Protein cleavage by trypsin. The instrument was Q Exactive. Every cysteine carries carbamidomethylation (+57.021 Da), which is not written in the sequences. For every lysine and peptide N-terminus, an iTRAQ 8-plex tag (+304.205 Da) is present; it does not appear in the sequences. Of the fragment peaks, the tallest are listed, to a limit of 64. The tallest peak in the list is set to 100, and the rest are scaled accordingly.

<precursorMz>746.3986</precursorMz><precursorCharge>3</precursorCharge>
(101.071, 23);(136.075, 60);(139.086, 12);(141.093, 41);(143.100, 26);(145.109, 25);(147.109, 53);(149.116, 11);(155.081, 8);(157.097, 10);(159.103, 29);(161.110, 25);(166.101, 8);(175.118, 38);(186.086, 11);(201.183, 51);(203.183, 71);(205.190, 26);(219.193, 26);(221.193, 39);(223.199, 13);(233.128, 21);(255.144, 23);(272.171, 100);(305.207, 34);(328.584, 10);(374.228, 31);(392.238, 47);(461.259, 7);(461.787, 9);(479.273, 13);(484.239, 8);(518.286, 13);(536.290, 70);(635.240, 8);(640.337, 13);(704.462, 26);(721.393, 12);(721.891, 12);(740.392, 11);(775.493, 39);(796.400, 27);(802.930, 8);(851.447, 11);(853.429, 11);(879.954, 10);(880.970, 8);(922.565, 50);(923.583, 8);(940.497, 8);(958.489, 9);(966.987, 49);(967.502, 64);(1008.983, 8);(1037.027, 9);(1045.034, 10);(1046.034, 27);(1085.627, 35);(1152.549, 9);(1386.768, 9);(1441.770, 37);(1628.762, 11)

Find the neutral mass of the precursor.
Applying (m/z − 1.00728) × 3 yields 2236.174 Da.

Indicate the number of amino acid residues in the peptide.
The peptide has 16 residues.

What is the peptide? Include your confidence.
SSGPYGGGGQYFAKPR
Probability: 99%
Could also be: none close

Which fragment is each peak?
y2 272.171
b3 536.290
Imm-Y 136.075
y5 922.565
b1 392.238
y4 775.493
y1 175.118
y11 1441.770
y6 1085.627
cleaved tag 305.207
b5 796.400
y3 704.462
y2-NH3 255.144
Imm-Q 101.071
b2 479.273
b3-H2O 518.286
y11++ iso1 721.891
y11++ 721.393
prec-H2O+++ 740.392
b6 853.429
internal GQ 186.086
y13++ 851.447
y14++ 879.954
y5++ 461.787
b10 1152.549
internal GP 155.081
y12++ 802.930
b2-H2O 461.259

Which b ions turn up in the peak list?
b1, b2, b3, b5, b6 and b10.

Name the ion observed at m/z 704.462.
The peak at m/z 704.462 is y3: the last 3 residues (KPR), charge 1+.

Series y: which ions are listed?
y1, y2, y3, y4, y5, y6, y11, y12, y13 and y14.

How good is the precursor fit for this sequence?
Using the theoretical m/z of 746.4023, one obtains an error of -4.9 ppm.